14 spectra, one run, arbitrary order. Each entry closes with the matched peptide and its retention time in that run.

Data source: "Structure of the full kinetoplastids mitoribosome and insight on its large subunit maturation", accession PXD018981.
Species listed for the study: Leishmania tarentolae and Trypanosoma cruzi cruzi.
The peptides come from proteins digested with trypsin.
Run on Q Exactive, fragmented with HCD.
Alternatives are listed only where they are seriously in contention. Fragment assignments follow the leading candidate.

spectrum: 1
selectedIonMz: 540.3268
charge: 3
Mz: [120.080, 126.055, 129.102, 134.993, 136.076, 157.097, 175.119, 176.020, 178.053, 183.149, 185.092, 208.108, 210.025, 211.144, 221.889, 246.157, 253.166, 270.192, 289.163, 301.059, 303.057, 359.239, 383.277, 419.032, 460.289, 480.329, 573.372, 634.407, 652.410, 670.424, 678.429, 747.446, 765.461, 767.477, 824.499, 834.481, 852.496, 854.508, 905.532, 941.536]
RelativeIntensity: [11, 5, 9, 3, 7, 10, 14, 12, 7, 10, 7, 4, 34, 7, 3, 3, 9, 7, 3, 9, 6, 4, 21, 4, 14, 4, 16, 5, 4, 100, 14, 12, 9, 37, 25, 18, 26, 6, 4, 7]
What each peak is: 175.12 -> y1 | 246.16 -> y2 | 359.24 -> y3 | 460.29 -> y4 | 573.37 -> y5 | 670.42 -> y6 | 767.48 -> y7 | 854.51 -> y8 | 941.54 -> y9 | 270.19 -> b2 | 383.28 -> b3 | 480.33 -> b4 | 678.43 -> b6 | 765.46 -> b7 | 852.50 -> b8 | 652.41 -> y6-H2O | 253.17 -> b2-NH3 | 747.45 -> b7-H2O | 834.48 -> b8-H2O | 824.50 -> a8 | 157.10 -> internal SP-CO | 183.15 -> internal LP-CO | 185.09 -> internal SP | 211.14 -> internal LP
Candidate sequences:
1. LRLPPTSSPPLTLAR, 0.99
Recorded at 96.3 min

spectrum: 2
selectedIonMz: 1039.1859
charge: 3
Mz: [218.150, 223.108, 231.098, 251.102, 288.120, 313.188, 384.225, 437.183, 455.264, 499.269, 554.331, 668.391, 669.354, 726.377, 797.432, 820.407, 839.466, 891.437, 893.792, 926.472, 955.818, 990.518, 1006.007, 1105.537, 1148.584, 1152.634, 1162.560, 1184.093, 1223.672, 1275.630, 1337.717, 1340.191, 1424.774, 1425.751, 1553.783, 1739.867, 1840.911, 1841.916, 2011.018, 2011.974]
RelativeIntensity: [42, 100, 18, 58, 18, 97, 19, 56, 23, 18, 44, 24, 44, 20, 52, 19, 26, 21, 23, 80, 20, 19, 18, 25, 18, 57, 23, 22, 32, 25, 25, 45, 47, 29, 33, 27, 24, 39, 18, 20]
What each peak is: 218.15 -> y2 | 668.39 -> y5 | 797.43 -> y6 | 926.47 -> y7 | 1152.63 -> y9 | 1223.67 -> y10 | 1337.72 -> y11 | 669.35 -> y11++ | 1424.77 -> y12 | 1553.78 -> y13 | 1739.87 -> y15 | 1840.91 -> y16 | 2011.02 -> y18 | 1006.01 -> y18++ | 1148.58 -> y21++ | 1184.09 -> y22++ | 1340.19 -> y25++ | 893.79 -> y25+++ | 955.82 -> y26+++ | 251.10 -> b2 | 437.18 -> b3 | 820.41 -> b7 | 891.44 -> b8 | 990.52 -> b9 | 1105.54 -> b10 | 1162.56 -> b11 | 1275.63 -> b12 | 223.11 -> a2 | 288.12 -> internal TGE | 313.19 -> internal PSK | 384.23 -> internal PSKA | 455.26 -> internal PSKAA | 499.27 -> internal WPSK | 554.33 -> internal PSKAAV | 1841.92 -> y16 13C
Candidate sequences:
1. SYWPSKAAVDGITGEESNALLEERFFAK, 0.99
Recorded at 132.5 min

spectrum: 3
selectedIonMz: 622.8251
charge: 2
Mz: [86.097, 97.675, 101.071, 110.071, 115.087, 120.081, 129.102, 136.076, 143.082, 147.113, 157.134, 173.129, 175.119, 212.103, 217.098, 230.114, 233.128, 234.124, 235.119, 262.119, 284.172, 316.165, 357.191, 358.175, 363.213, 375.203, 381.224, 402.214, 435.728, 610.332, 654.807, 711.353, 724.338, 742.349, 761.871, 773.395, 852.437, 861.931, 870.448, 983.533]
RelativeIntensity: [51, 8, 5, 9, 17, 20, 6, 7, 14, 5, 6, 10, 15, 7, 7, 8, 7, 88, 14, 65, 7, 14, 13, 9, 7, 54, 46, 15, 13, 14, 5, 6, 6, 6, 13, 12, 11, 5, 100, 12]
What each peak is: 147.11 -> y1 | 284.17 -> y2 | 381.22 -> y3 | 610.33 -> y6 | 773.40 -> y7 | 870.45 -> y8 | 435.73 -> y8++ | 983.53 -> y9 | 262.12 -> b2 | 375.20 -> b3 | 129.10 -> y1-H2O | 363.21 -> y3-H2O | 852.44 -> y8-H2O | 357.19 -> b3-H2O | 358.18 -> b3-NH3 | 234.12 -> a2 | 212.10 -> internal GAT-H2O | 230.11 -> internal GAT | 235.12 -> internal PH | 86.10 -> imm L/I | 110.07 -> imm H | 120.08 -> imm F | 136.08 -> imm Y
Candidate sequences:
1. NFLPYGATPHK, 0.99
Recorded at 71.8 min

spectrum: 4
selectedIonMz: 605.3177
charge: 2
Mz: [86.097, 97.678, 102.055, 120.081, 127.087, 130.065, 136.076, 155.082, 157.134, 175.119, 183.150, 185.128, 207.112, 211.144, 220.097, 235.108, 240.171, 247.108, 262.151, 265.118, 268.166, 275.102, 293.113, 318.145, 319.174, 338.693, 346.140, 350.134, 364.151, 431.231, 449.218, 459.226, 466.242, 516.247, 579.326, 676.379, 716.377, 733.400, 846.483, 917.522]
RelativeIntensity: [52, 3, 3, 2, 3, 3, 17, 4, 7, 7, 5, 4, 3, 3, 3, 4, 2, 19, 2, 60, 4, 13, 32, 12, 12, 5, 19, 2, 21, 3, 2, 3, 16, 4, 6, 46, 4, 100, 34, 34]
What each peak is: 175.12 -> y1 | 262.15 -> y2 | 319.17 -> y3 | 466.24 -> y4 | 579.33 -> y5 | 676.38 -> y6 | 338.69 -> y6++ | 733.40 -> y7 | 846.48 -> y8 | 917.52 -> y9 | 293.11 -> b2 | 364.15 -> b3 | 449.22 -> y4-NH3 | 716.38 -> y7-NH3 | 275.10 -> b2-H2O | 346.14 -> b3-H2O | 459.23 -> b4-H2O | 516.25 -> b5-H2O | 102.06 -> a1 | 265.12 -> a2 | 127.09 -> internal GP-CO | 155.08 -> internal GP | 157.13 -> internal AL-CO | 183.15 -> internal PL-CO | 185.13 -> internal AL | 207.11 -> internal YA-CO | 211.14 -> internal PL | 235.11 -> internal YA | 268.17 -> internal LGP | 86.10 -> imm L/I | 120.08 -> imm F | 136.08 -> imm Y
Candidate sequences:
1. EYALGPLFGSR, 0.99
Recorded at 121.8 min

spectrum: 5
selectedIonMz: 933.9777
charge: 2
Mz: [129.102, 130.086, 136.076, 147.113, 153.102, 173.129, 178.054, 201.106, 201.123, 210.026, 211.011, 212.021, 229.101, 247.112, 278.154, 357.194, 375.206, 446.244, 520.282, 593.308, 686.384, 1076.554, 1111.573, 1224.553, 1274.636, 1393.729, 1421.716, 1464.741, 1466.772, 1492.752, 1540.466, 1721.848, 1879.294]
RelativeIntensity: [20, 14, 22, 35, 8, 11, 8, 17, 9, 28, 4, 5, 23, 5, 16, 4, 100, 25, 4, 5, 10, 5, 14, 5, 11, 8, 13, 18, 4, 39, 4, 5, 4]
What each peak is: 147.11 -> y1 | 278.15 -> y2 | 375.21 -> y3 | 446.24 -> y4 | 593.31 -> y5 | 201.12 -> b2 | 686.38 -> b6 | 1111.57 -> b10 | 1274.64 -> b11 | 1421.72 -> b12 | 1492.75 -> b13 | 129.10 -> y1-H2O | 130.09 -> y1-NH3 | 357.19 -> y3-H2O | 173.13 -> a2 | 1464.74 -> a13 | 201.11 -> internal PM-CO | 229.10 -> internal PM | 136.08 -> imm Y
Candidate sequences:
1. SLTDLRPQAEYFAPMK, 0.99
Recorded at 112.8 min

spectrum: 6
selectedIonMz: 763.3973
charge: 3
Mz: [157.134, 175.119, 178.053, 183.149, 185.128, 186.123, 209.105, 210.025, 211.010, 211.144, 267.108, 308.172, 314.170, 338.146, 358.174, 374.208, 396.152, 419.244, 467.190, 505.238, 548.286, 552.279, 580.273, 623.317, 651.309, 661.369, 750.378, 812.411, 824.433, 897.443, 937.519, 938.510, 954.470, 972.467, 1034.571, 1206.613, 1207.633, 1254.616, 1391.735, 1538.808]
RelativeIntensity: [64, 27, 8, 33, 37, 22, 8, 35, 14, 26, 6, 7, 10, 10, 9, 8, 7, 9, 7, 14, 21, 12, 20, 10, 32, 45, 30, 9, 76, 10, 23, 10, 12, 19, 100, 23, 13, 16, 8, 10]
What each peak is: 175.12 -> y1 | 419.24 -> y3 | 548.29 -> y4 | 661.37 -> y5 | 824.43 -> y6 | 937.52 -> y7 | 1034.57 -> y8 | 1206.61 -> y10 | 1391.74 -> y12 | 1538.81 -> y13 | 185.13 -> b2 | 314.17 -> b3 | 580.27 -> b5 | 651.31 -> b6 | 750.38 -> b7 | 897.44 -> b8 | 954.47 -> b9 | 1254.62 -> b12 | 157.13 -> a2 | 552.28 -> a5 | 623.32 -> a6 | 183.15 -> internal PL-CO | 186.12 -> internal GK | 209.11 -> internal HA | 211.14 -> internal PL | 267.11 -> internal EH | 308.17 -> internal HAV | 338.15 -> internal EHA | 358.17 -> internal GKGD | 374.21 -> internal PLY | 396.15 -> internal EEH | 467.19 -> internal EEHA
Candidate sequences:
1. ALEEHAVFGKGDPLYLEMLR, 0.99
Recorded at 128.6 min

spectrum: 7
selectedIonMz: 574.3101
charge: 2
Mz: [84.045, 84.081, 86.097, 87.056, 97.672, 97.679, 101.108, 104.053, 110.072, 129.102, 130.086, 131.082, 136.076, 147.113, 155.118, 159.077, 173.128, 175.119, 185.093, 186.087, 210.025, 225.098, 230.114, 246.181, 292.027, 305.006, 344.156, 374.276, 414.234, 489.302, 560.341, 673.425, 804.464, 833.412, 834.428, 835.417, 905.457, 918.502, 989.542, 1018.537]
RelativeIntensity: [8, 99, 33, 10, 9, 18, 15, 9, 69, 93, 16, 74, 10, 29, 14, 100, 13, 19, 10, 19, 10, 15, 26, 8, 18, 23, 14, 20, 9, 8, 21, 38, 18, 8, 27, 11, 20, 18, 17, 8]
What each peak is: 147.11 -> y1 | 246.18 -> y2 | 374.28 -> y3 | 489.30 -> y4 | 560.34 -> y5 | 673.43 -> y6 | 804.46 -> y7 | 918.50 -> y8 | 989.54 -> y9 | 159.08 -> b2 | 230.11 -> b3 | 344.16 -> b4 | 129.10 -> y1-H2O | 130.09 -> y1-NH3 | 131.08 -> a2 | 186.09 -> internal AN | 414.23 -> internal ADKV | 84.08 -> imm K-NH3 | 86.10 -> imm L/I | 87.06 -> imm N | 101.11 -> imm K | 104.05 -> imm M
Candidate sequences:
1. SAANMLADKVK, 0.99
Recorded at 55.5 min

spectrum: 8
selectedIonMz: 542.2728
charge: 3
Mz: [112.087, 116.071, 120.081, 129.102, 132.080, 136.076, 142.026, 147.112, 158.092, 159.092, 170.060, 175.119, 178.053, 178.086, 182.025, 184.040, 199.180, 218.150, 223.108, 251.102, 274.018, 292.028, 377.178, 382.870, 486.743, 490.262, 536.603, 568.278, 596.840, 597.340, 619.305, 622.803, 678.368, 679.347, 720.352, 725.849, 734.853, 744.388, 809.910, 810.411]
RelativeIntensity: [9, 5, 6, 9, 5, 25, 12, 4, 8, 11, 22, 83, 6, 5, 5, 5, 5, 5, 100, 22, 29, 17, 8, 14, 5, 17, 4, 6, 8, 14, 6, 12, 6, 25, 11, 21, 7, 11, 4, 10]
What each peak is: 175.12 -> y1 | 377.18 -> y3 | 490.26 -> y4 | 619.31 -> y5 | 720.35 -> y6 | 251.10 -> b2 | 568.28 -> b9++ | 725.85 -> b12++ | 158.09 -> y1-NH3 | 486.74 -> y8-H2O++ | 622.80 -> y10-NH3++ | 679.35 -> y11-NH3++ | 223.11 -> a2 | 536.60 -> precursor-NH3+++ | 112.09 -> imm R-NH3 | 136.08 -> imm Y
Candidate sequences:
1. SYLDRNRTELSDR, 0.99
Recorded at 55.0 min

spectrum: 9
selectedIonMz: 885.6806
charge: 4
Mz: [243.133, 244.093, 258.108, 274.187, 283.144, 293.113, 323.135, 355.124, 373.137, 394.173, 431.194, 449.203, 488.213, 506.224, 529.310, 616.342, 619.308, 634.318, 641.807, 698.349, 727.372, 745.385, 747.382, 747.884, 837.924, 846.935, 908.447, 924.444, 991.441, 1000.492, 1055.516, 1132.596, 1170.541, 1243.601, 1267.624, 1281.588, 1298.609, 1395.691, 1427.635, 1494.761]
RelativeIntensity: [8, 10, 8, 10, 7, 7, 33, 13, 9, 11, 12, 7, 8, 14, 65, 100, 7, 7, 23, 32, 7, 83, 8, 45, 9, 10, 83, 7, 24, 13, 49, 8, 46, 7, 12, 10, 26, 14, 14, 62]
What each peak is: 274.19 -> y2 | 529.31 -> y5 | 616.34 -> y6 | 745.39 -> y7 | 908.45 -> y8 | 1055.52 -> y9 | 1170.54 -> y10 | 1298.61 -> y11 | 1427.64 -> y12 | 924.44 -> b9 | 641.81 -> b12++ | 1395.69 -> b13 | 698.35 -> b13++ | 1494.76 -> b14 | 747.88 -> b14++ | 846.94 -> b16++ | 619.31 -> b17+++ | 1000.49 -> b19++ | 727.37 -> y7-H2O | 837.92 -> b16-H2O++ | 243.13 -> internal LE | 244.09 -> internal QD | 258.11 -> internal EQ | 293.11 -> internal YE | 355.12 -> internal EQD-H2O | 373.14 -> internal EQD | 449.20 -> internal PTYS | 506.22 -> internal PTYSG
Candidate sequences:
1. GAVPHTSHHWTALVPTYSGLEQDFYESPSAVR, 0.99
Recorded at 130.1 min

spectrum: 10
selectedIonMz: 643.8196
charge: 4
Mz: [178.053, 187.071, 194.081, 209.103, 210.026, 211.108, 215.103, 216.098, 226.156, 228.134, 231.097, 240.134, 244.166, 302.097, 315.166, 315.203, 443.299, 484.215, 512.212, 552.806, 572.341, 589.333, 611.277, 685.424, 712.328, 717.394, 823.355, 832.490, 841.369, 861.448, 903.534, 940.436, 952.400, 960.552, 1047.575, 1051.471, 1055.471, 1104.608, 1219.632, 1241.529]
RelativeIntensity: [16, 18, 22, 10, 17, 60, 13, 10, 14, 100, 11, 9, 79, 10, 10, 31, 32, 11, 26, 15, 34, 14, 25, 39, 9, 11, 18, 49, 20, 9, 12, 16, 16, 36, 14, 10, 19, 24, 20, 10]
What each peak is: 244.17 -> y2 | 315.20 -> y3 | 443.30 -> y4 | 572.34 -> y5 | 685.42 -> y6 | 832.49 -> y7 | 903.53 -> y8 | 960.55 -> y9 | 1047.58 -> y10 | 1104.61 -> y11 | 552.81 -> y11++ | 1219.63 -> y12 | 228.13 -> b2 | 315.17 -> b3 | 226.16 -> y2-H2O | 211.11 -> b2-NH3 | 1051.47 -> b10-NH3 | 187.07 -> internal DA | 209.10 -> internal AH | 215.10 -> internal VD | 216.10 -> internal QS | 231.10 -> internal TE | 302.10 -> internal DAD
Candidate sequences:
1. VQSTDAHVTEVDADGSGAFLEKAPK, 0.99
Recorded at 83.8 min

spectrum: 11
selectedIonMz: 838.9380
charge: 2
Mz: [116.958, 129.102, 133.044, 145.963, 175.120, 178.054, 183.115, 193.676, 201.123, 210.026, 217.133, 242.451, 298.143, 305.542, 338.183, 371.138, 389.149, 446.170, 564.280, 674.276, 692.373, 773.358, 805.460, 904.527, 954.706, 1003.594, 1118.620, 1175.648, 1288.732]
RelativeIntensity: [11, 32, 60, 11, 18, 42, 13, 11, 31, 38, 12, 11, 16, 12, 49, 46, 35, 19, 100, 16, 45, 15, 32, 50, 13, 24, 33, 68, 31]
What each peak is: 175.12 -> y1 | 338.18 -> y2 | 564.28 -> y4 | 692.37 -> y5 | 805.46 -> y6 | 904.53 -> y7 | 1003.59 -> y8 | 1118.62 -> y9 | 1175.65 -> y10 | 1288.73 -> y11 | 389.15 -> b3 | 674.28 -> b6 | 773.36 -> b7 | 371.14 -> b3-H2O | 201.12 -> a2 | 446.17 -> internal C(+57.02)LGD | 133.04 -> imm C(cam)
Candidate sequences:
1. EVC(+57.02)LGDVVLKPEYR, 0.99
Recorded at 103.8 min

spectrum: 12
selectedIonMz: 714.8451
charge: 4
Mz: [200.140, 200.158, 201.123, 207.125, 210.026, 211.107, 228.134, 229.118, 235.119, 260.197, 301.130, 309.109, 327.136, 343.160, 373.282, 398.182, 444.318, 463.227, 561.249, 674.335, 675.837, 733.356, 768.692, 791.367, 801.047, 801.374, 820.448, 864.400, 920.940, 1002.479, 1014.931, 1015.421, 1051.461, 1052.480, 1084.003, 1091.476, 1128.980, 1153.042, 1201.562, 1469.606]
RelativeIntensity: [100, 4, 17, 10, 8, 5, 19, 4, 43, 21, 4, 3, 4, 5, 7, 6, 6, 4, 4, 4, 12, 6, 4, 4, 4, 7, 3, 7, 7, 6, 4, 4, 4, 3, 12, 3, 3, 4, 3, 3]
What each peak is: 260.20 -> y2 | 373.28 -> y3 | 444.32 -> y4 | 820.45 -> y7 | 675.84 -> y11++ | 733.36 -> y12++ | 864.40 -> y14++ | 920.94 -> y15++ | 1002.48 -> y16++ | 1084.00 -> y17++ | 768.69 -> y18+++ | 801.05 -> y19+++ | 228.13 -> b2 | 343.16 -> b3 | 211.11 -> b2-NH3 | 200.14 -> a2 | 201.12 -> internal LD-CO | 207.13 -> internal PH-CO | 229.12 -> internal LD | 235.12 -> internal PH | 301.13 -> internal HY | 327.14 -> internal YY | 398.18 -> internal PHY | 463.23 -> internal DIPH | 561.25 -> internal PHYY
Candidate sequences:
1. NLDIPHYYLFDDC(+57.02)RVDNMMALIK, 0.99
Recorded at 136.3 min

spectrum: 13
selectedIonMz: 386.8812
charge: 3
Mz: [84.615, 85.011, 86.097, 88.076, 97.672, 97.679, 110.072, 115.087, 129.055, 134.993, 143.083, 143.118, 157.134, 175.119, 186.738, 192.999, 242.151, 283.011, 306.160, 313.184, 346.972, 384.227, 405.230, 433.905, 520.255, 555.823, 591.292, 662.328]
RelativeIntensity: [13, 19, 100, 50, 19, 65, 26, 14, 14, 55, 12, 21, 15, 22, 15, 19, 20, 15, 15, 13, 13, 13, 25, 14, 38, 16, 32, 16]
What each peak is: 175.12 -> y1 | 306.16 -> y2 | 405.23 -> y3 | 520.26 -> y4 | 591.29 -> y5 | 662.33 -> y6 | 242.15 -> b3 | 157.13 -> a2 | 115.09 -> internal AA-CO | 143.08 -> internal AA | 313.18 -> internal AGLA | 86.10 -> imm L/I
Candidate sequences:
1. LAGLAAAADVMR, 0.99
Recorded at 102.5 min

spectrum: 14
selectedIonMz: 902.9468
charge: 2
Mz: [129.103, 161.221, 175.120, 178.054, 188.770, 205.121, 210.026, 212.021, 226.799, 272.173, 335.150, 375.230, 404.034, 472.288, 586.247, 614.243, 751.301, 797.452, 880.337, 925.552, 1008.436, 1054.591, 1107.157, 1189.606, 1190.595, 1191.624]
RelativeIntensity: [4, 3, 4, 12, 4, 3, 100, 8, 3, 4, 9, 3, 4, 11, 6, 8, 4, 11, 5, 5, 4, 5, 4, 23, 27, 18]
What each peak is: 175.12 -> y1 | 272.17 -> y2 | 472.29 -> y4 | 797.45 -> y7 | 925.55 -> y8 | 1054.59 -> y9 | 614.24 -> b5 | 751.30 -> b6 | 880.34 -> b7 | 1008.44 -> b8 | 586.25 -> a5
Candidate sequences:
1. (-17.03)-QYAMHHEKPLDSLPR, 0.99
Recorded at 76.4 min